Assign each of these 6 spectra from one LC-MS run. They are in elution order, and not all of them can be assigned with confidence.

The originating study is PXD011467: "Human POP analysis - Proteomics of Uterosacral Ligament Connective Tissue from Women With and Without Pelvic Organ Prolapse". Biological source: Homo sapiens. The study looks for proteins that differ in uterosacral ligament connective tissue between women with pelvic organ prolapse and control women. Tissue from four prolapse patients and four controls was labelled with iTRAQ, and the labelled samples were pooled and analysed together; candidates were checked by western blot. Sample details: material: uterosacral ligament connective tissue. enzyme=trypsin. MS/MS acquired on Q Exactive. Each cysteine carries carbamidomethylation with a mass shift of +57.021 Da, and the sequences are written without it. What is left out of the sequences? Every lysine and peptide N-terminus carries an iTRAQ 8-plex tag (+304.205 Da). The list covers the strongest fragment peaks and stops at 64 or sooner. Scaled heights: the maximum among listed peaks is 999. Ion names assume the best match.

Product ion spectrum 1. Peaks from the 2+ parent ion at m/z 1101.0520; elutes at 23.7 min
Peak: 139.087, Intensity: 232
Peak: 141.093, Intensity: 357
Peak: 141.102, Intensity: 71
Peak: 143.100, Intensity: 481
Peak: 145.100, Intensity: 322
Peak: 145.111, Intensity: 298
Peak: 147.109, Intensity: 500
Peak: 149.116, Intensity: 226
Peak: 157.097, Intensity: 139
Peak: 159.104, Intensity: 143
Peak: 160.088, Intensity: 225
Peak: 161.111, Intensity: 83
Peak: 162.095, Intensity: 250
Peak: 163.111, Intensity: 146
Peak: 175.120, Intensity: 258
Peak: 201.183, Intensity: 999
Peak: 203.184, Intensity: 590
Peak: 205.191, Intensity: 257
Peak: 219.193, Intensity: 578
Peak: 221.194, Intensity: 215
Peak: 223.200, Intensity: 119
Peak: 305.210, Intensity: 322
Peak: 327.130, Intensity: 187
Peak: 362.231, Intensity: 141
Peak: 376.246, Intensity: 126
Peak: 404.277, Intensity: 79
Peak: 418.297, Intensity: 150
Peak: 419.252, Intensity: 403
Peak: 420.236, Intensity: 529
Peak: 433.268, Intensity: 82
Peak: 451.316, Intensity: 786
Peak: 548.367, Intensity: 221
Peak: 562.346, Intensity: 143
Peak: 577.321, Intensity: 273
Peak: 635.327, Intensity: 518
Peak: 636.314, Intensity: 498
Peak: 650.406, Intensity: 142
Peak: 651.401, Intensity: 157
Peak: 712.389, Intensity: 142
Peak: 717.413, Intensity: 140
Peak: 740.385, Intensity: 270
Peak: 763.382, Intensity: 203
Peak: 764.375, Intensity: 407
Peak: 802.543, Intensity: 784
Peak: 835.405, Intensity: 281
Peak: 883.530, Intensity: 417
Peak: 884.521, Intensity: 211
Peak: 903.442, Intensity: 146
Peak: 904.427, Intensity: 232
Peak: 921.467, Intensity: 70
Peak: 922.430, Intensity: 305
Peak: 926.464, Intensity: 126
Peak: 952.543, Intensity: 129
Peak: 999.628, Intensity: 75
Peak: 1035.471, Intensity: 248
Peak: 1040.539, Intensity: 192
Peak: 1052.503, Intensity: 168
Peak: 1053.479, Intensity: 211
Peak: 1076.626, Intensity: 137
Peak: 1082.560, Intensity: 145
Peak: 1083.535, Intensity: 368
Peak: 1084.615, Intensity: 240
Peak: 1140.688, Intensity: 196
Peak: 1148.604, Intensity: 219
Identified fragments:
451.316  y1+
650.406  y3+
1148.604  y8+
420.236  b1+
636.314  b3+
764.375  b4+
835.405  b5+
922.430  b6+
1053.479  b7+
562.346  y2-NH3+
904.427  b6-H2O+
1035.471  b7-H2O+
327.130  internal PDN
305.210  tag ion
Interpretation: N(deam)TDQASMPDNTAAQK
Certainty: 55%
Could also be: NTDQ(deam)ASMPDNTAAQK (45%)
Observed mass: 2200.089 Da

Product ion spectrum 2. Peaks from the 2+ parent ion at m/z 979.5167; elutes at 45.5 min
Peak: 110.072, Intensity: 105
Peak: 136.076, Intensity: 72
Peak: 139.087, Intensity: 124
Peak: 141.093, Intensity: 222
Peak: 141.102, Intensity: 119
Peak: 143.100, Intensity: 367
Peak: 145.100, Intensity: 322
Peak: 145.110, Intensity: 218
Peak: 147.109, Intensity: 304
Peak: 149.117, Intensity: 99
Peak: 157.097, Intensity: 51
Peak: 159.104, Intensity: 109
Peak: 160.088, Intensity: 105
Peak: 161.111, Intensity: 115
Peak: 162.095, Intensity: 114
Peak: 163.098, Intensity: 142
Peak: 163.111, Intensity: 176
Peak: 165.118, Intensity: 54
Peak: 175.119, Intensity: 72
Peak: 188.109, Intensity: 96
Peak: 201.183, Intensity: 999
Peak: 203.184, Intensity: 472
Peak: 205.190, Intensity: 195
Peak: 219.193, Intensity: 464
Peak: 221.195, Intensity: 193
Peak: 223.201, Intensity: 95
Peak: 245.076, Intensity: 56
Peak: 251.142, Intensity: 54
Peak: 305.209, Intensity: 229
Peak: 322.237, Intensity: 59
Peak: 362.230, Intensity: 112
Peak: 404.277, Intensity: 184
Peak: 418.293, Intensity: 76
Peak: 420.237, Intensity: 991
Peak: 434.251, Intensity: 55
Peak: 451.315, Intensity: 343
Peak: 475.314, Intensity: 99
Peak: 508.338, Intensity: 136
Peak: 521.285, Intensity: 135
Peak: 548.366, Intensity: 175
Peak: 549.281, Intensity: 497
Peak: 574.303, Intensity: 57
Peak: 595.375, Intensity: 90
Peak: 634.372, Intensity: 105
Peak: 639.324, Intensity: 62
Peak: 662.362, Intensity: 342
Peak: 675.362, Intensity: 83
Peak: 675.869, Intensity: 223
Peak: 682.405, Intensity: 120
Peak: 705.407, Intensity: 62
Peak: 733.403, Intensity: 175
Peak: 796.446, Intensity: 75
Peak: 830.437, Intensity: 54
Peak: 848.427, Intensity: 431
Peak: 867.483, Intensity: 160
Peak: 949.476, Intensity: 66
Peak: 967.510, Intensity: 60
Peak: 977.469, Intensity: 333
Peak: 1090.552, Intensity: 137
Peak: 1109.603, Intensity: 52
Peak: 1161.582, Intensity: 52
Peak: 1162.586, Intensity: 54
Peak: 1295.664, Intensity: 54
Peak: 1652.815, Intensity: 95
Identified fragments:
451.315  y1+
508.338  y2+
595.375  y3+
682.405  y4+
796.446  y5+
867.483  y6+
434.251  y6++
1109.603  y8+
1295.664  y10+
420.237  b1+
549.281  b2+
662.362  b3+
733.403  b4+
848.427  b5+
977.469  b6+
1090.552  b7+
1161.582  b8+
639.324  y10-H2O++
521.285  a2+
634.372  a3+
705.407  a4+
949.476  a6+
305.209  tag ion
1162.586  b8+ isotope
Interpretation: DELADEIANSSGK isolated at M+1
Certainty: 99%
Could also be: none found
Modified residues: only the fixed ones; Intensity explained: 41%; Bond coverage: 12 of 12; Observed mass: 1957.019 Da (M+1 peak); Residues whose order the peaks leave open: none

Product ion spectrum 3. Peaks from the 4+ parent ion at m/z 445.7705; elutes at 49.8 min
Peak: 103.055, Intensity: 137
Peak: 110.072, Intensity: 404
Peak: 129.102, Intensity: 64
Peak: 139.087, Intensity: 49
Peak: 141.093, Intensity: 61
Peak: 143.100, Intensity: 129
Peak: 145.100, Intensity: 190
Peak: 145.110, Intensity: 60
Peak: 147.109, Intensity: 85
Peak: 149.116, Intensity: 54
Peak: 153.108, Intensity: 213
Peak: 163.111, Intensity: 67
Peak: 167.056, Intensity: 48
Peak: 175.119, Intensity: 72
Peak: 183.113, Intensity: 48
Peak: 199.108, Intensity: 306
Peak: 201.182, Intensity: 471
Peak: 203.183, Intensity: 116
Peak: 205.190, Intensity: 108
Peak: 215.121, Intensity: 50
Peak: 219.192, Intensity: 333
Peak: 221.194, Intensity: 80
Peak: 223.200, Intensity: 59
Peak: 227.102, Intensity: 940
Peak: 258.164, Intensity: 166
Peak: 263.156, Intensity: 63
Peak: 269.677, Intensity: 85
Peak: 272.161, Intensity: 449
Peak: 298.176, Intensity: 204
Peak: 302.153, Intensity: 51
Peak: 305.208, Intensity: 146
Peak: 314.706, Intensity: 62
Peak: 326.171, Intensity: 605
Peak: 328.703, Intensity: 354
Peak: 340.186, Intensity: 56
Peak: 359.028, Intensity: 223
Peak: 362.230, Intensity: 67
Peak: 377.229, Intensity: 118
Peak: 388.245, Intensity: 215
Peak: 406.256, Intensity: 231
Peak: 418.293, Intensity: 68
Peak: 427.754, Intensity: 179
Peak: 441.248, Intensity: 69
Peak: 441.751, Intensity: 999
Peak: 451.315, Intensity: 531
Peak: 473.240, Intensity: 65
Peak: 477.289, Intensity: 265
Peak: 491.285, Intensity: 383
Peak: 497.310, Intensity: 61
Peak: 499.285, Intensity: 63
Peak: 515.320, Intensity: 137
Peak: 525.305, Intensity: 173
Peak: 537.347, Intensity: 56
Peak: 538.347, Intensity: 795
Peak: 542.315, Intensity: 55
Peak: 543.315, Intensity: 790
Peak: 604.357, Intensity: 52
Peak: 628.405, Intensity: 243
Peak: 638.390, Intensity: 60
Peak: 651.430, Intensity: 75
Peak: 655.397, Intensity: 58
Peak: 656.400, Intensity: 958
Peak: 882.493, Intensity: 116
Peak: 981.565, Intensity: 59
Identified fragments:
451.315  y1+
538.347  y2+
269.677  y2++
651.430  y3+
406.256  b1+
543.315  b2+
272.161  b2++
656.400  b3+
328.703  b3++
377.229  b4++
882.493  b5+
441.751  b5++
981.565  b6+
491.285  b6++
525.305  b2-H2O+
263.156  b2-H2O++
638.390  b3-H2O+
515.320  a2+
628.405  a3+
199.108  internal PE-CO
227.102  internal PE
326.171  internal PEV
340.186  internal LPE
473.240  internal PEVF
110.072  imm H
305.208  tag ion
Interpretation: THLPEVFLSK isolated at M+1
Certainty: 99%
Could also be: none found
Modified residues: only the fixed ones; Intensity explained: 67%; Bond coverage: 9 of 9; Observed mass: 1779.053 Da (M+1 peak); Residues whose order the peaks leave open: none

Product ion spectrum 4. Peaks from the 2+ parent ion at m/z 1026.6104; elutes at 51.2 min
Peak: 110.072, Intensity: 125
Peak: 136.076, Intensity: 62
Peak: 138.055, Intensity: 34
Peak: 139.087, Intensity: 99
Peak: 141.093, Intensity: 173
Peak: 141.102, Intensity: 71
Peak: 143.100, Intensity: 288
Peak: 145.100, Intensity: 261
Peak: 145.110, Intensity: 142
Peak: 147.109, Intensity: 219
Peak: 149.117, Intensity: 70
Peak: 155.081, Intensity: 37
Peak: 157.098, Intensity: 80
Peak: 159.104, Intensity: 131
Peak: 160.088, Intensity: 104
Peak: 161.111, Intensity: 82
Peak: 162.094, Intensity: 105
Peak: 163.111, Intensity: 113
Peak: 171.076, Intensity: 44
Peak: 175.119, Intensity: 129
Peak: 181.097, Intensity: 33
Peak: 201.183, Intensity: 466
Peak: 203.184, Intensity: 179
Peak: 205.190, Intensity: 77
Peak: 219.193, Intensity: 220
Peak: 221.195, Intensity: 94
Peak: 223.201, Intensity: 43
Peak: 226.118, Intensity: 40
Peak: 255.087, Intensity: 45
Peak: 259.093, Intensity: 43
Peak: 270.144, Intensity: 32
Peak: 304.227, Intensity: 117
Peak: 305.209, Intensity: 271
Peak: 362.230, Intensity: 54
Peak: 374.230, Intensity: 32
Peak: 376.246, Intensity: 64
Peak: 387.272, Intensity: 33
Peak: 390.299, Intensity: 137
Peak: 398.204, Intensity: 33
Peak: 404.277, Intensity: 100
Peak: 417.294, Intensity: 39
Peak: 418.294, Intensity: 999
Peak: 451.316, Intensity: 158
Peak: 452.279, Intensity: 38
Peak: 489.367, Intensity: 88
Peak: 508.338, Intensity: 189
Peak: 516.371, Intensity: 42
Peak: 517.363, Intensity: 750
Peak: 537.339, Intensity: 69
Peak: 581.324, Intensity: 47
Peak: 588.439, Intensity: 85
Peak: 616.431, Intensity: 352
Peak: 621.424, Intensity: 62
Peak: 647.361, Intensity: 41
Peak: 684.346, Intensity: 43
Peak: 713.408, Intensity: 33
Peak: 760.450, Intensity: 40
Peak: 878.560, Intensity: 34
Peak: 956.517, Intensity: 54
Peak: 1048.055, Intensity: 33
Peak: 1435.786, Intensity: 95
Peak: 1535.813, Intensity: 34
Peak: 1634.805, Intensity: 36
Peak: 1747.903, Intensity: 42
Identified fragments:
451.316  y1+
508.338  y2+
621.424  y3+
878.560  y6+
1435.786  y11+
418.294  b1+
517.363  b2+
616.431  b3+
390.299  a1+
489.367  a2+
588.439  a3+
270.144  internal PAT
398.204  internal PATQ
305.209  tag ion
Interpretation: LVVPATQCGSLIGK isolated at M+1
Certainty: 99%
Could also be: none found
Modified residues: only the fixed ones; Intensity explained: 42%; Bond coverage: 7 of 13; Observed mass: 2051.206 Da (M+1 peak); Residues whose order the peaks leave open: P4-C8, G9-L11

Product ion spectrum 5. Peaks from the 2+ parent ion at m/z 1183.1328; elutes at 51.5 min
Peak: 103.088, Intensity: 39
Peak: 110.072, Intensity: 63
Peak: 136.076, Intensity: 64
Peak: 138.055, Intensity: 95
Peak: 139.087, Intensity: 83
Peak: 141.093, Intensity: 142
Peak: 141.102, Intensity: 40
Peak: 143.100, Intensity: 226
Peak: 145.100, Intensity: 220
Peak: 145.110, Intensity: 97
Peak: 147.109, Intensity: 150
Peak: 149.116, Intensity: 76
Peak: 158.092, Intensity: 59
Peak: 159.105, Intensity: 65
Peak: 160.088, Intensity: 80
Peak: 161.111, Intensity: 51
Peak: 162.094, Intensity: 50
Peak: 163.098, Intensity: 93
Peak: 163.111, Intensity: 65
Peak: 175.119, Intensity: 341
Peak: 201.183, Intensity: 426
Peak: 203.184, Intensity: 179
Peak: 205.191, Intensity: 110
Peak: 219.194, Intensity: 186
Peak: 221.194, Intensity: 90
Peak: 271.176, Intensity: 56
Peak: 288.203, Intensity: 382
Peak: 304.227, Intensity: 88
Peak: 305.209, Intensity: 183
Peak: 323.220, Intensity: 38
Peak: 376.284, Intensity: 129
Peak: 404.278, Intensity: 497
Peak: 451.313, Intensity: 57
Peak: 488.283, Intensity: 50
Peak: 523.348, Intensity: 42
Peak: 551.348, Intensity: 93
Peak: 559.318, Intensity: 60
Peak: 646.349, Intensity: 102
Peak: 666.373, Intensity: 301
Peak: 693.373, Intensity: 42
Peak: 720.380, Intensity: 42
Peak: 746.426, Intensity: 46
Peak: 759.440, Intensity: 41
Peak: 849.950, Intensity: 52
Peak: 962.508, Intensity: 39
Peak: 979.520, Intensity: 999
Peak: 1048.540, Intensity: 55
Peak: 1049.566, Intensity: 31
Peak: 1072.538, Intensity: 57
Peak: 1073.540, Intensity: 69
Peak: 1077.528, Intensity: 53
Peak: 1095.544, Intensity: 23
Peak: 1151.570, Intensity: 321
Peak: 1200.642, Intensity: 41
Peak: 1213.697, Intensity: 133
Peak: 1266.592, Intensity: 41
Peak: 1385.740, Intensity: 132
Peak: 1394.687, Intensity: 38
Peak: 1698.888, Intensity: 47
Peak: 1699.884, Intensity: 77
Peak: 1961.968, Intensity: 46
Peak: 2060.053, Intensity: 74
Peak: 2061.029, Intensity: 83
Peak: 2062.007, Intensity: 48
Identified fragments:
175.119  y1+
288.203  y2+
488.283  y4+
559.318  y5+
646.349  y6+
759.440  y7+
979.520  y9+
1151.570  y11+
1266.592  y12+
1698.888  y13+
849.950  y13++
404.278  b1+
551.348  b2+
666.373  b3+
1213.697  b5+
1385.740  b7+
158.092  y1-NH3+
271.176  y2-NH3+
962.508  y9-NH3+
1077.528  y10-NH3+
2060.053  b14-NH3+
376.284  a1+
523.348  a2+
720.380  internal DKDG
136.076  imm Y
1699.884  y13+ isotope
Interpretation: VFDKDGN(deam)GYISAAELR isolated at M+1
Certainty: 90%
Could also be: none found
Modified residues: deamidation on N7; Intensity explained: 54%; Bond coverage: 12 of 15; Observed mass: 2364.251 Da (M+1 peak); Residues whose order the peaks leave open: G6-N7, G8-Y9, A13-E14

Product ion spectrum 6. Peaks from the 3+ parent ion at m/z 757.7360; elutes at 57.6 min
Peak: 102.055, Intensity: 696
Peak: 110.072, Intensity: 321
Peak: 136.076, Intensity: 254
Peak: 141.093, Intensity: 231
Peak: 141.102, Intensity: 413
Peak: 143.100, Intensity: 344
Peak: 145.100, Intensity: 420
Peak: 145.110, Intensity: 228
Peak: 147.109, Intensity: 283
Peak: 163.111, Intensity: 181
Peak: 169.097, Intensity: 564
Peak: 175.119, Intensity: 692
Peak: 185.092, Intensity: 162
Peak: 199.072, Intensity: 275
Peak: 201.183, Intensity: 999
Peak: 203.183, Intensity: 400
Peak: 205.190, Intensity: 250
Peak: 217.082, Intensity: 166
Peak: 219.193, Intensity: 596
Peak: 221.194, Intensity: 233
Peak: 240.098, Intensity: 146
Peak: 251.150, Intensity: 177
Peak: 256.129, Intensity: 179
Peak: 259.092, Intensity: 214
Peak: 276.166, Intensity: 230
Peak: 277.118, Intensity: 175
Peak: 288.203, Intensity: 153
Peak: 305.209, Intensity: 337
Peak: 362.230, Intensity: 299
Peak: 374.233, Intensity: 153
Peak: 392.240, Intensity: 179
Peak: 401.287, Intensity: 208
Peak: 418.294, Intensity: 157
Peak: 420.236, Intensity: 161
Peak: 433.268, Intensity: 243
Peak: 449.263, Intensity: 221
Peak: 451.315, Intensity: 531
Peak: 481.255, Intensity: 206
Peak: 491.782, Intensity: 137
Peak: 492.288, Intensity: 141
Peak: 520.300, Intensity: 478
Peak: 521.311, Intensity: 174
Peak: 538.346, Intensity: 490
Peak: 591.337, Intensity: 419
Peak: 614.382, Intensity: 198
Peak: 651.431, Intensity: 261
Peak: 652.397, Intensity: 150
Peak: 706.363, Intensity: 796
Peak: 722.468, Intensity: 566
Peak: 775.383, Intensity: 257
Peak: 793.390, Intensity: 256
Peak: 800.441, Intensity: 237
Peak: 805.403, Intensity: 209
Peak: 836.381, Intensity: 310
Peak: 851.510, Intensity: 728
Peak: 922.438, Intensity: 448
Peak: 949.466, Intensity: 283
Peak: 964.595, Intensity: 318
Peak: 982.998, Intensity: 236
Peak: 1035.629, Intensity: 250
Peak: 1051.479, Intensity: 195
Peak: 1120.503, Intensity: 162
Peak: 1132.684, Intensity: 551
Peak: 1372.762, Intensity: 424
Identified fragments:
175.119  y1+
288.203  y2+
401.287  y3+
538.346  y4+
651.431  y5+
722.468  y6+
851.510  y7+
964.595  y8+
1035.629  y9+
1132.684  y10+
362.230  b1+
449.263  b2+
520.300  b3+
591.337  b4+
706.363  b5+
793.390  b6+
922.438  b7+
1051.479  b8+
521.311  y4-NH3+
775.383  b6-H2O+
1120.503  b9-H2O+
982.998  b17-H2O++
141.102  internal PA-CO
169.097  internal PA
185.092  internal SP
199.072  internal SE-H2O
217.082  internal SE
251.150  internal IH
256.129  internal SPA
259.092  internal EE
102.055  imm E
110.072  imm H
Interpretation: GSAADSEESPAIEAIHLLR isolated at M+1
Certainty: 99%
Could also be: none found
Modified residues: only the fixed ones; Intensity explained: 56%; Bond coverage: 18 of 18; Observed mass: 2270.186 Da (M+1 peak); Residues whose order the peaks leave open: none